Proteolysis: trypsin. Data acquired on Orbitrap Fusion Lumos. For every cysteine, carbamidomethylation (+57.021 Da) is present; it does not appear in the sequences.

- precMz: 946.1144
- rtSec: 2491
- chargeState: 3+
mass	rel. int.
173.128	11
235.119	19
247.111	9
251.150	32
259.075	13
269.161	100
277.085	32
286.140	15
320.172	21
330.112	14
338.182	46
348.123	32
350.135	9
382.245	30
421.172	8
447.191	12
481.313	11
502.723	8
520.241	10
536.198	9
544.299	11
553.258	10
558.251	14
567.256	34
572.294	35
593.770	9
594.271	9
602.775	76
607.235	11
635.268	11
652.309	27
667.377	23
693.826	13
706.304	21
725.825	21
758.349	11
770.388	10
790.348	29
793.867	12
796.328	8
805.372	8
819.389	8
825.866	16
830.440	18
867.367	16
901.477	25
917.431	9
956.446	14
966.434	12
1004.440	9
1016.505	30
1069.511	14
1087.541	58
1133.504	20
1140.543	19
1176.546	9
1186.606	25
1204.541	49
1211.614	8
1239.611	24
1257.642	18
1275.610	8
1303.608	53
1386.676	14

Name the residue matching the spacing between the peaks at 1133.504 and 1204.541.
Observed 71.037, residue mass 71.037, matched to alanine (A).

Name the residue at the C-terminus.
Leucine or isoleucine, written L/I.

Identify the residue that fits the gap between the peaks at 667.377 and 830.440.
Gap of 163.063 observed, consistent with residue mass 163.063 for tyrosine (Y).

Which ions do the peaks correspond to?
y2 +HL = 269.161; y3 +I = 382.245; y4 +V = 481.313; y6 +GE = 667.377; y7 +Y = 830.440; y8 +A = 901.477; y9 +D = 1016.505; y10 +A = 1087.541; y11 +V = 1186.606; y12 +A = 1257.642; b3 +SIH = 338.182; b5 +PH = 572.294; b7 +PT = 770.388; b8 +M(ox) = 917.431; b10 +SE = 1133.504; b10++ = 567.256; b11 +A = 1204.541; b11++ = 602.775; b12 +V = 1303.608; b12++ = 652.309; b13++ +M(ox) = 725.825; b14++ +E = 790.348; b15++ +A = 825.866; y2-H2O = 251.150; b3-H2O = 320.172; b10-CH4SO = 1069.511; b10-H2O++ = 558.251; b11-CH4SO = 1140.543; b11-H2O++ = 593.770; b12-CH4SO = 1239.611; a2 = 173.128; a5 = 544.299; a11 = 1176.546; a12 = 1275.610; internal HP = 235.119; internal VM(ox) = 247.111; internal M(ox)E-H2O = 259.075; internal M(ox)E = 277.085; internal VAD = 286.140; internal M(ox)EA-H2O = 330.112; internal M(ox)EA = 348.123; internal DAY = 350.135; internal ADAY = 421.172; internal EAVM(ox) = 447.191; b11-H2O++ M+1 = 594.271

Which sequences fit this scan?
SIHPHPTM(ox)SEAVM(ox)EAVADAYGEVIHL - very high, 99%

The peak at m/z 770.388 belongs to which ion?
That's b7 at m/z 770.388, in other words the first 7 residues (SIHPHPT), charge 1+.

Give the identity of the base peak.
Peak m/z 269.161 -> y2: the last 2 residues (HL), charge 1+.